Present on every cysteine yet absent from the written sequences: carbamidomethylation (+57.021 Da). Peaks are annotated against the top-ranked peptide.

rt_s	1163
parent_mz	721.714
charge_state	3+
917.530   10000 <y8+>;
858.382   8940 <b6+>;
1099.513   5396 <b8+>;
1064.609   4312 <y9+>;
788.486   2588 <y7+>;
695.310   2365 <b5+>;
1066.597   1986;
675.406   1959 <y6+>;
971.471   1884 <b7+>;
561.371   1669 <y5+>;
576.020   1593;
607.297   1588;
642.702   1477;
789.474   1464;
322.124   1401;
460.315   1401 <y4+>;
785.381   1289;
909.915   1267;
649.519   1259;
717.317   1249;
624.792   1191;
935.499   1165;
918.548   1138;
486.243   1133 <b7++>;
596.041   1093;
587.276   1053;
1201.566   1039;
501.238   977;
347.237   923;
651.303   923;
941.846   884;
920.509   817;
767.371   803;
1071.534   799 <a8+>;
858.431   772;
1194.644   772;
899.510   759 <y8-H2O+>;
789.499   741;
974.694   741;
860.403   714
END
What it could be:
- WEHIEYLQFELNTISLK [99%]
Modified residues: none
Order not fixed by the main ion series: W1-E5, I14-K17

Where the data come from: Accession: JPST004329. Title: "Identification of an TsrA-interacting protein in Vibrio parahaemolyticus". Proteins were proteolysed with trypsin.